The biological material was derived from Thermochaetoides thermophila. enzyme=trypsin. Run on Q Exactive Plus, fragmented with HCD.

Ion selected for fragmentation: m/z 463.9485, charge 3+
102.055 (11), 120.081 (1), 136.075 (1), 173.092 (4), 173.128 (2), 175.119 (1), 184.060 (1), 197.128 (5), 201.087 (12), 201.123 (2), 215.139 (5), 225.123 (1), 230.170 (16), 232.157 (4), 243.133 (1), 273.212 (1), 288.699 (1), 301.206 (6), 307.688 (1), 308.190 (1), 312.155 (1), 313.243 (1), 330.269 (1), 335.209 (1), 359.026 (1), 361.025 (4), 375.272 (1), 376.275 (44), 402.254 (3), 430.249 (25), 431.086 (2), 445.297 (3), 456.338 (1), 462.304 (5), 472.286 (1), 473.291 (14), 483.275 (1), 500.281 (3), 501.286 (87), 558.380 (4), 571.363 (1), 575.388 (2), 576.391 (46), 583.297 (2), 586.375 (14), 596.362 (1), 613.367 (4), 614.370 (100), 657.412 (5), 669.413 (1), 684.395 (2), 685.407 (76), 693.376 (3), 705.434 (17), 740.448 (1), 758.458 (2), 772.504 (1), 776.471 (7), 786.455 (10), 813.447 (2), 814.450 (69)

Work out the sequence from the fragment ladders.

The neutral mass calculated from the precursor m/z 463.9485 and charge 3+ is 1388.824 Da.

Beginning at water plus a proton (19.018), read the y ions from the C-terminus:
y1 376.275: +357.257 = K(+229.16)
y3 576.391: +200.116 = a gap (could be L/I + S, or T + V, in either order)
y4 705.434: +129.043 = E
y5 776.471: +71.037 = A
MH+ minus the last y ion: 613.36 = an unassigned stretch

b ions, from the N-terminus, starting at a proton (1.007):
b1 301.206: +300.199 = A with the terminal +229.16
b2 430.249: +129.043 = E
b3 501.286: +71.037 = A
b4 614.370: +113.084 = L/I
b5 685.407: +71.037 = A
b6 814.450: +129.043 = E
From: last b ion; to: whole peptide (MH+ - H2O); difference: 557.37 = an unassigned stretch

Sequence with mass gaps: [+229.1629]-AEALAE<200.116>K[+229.1629]. I and L are not distinguished.

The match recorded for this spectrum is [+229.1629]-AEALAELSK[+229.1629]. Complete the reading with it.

200.116 = LS (calculated 200.116)
The whole peptide comes to 1388.828 Da, against 1388.824 measured.

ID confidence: firm
Assigned peaks: [(614.370, "b4"), (501.286, "b3"), (685.407, "b5"), (814.450, "b6"), (576.391, "y3"), (376.275, "y1"), (430.249, "b2"), (705.434, "y4"), (230.170, "intact tag"), (473.291, "a3"), (586.375, "a4"), (201.087, "internal EA"), (102.055, "E immonium"), (786.455, "a6"), (776.471, "y5"), (301.206, "b1"), (215.139, "internal EL-CO"), (657.412, "a5"), (558.380, "y3-H2O"), (173.092, "internal EA-CO"), (232.157, "y2²⁺"), (445.297, "y2-H2O"), (402.254, "a2"), (201.123, "internal LS"), (173.128, "internal LS-CO"), (758.458, "y5-H2O"), (273.212, "a1"), (225.123, "internal EL-H2O"), (288.699, "y3²⁺"), (596.362, "b4-H2O"), (472.286, "y7-NH3²⁺"), (483.275, "b3-H2O"), (243.133, "internal EL")]